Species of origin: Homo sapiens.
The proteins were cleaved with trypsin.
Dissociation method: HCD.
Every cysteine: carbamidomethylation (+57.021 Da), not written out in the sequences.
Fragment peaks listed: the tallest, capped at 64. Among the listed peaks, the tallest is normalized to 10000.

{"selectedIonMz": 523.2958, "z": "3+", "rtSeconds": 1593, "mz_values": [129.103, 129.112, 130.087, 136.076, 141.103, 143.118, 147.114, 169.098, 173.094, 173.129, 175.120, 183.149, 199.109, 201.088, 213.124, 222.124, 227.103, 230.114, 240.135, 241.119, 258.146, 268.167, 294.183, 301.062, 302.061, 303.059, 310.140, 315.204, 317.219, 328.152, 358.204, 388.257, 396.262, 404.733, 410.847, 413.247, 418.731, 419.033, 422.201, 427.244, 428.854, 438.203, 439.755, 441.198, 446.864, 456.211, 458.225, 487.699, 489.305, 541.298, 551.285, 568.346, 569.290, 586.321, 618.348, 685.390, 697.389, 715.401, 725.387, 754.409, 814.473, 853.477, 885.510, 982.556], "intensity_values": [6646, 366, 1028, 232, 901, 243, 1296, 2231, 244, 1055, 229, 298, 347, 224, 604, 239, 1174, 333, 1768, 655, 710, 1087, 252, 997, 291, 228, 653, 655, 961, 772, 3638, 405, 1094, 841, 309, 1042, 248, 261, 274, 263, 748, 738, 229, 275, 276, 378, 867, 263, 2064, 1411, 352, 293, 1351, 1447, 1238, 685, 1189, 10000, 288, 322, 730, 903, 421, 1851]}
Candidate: KEAEKPAVPETAGIK
P(correct): 0.99
Monoisotopic mass: 1566.8617 Da
Error: +2.5 ppm
Intensity explained: 78%
Bond coverage: 11 of 14
From protein: DNA methyltransferase 1-associated protein 1 (DMAP1, Q9NPF5)
Protein positions: 297-311
Protein's organism: Homo sapiens
Order not shown by the fragments: K1-E2, A3-E4, G13-I14
Assignments:
* 129.103 = y1-H2O
* 130.087 = y1-NH3
* 141.103 = PA-CO internal
* 147.114 = y1
* 169.098 = PA internal
* 173.094 = TA internal
* 199.109 = PE-CO internal
* 201.088 = EA internal
* 227.103 = PE internal
* 230.114 = TAG internal
* 240.135 = b2-H2O
* 241.119 = b2-NH3
* 258.146 = b2
* 268.167 = PAV internal
* 310.140 = PET-H2O internal
* 317.219 = y3
* 328.152 = PET internal
* 358.204 = y7 2+
* 388.257 = y4
* 396.262 = KPAV internal
* 418.731 = b8-NH3 2+
* 427.244 = b8 2+
* 441.198 = b4-NH3
* 456.211 = PETAG internal
* 458.225 = b4
* 489.305 = y5
* 569.290 = b5-NH3
* 586.321 = b5
* 618.348 = y6
* 697.389 = y7-H2O
* 715.401 = y7
* 754.409 = b7
* 814.473 = y8
* 853.477 = b8
* 885.510 = y9
* 982.556 = y10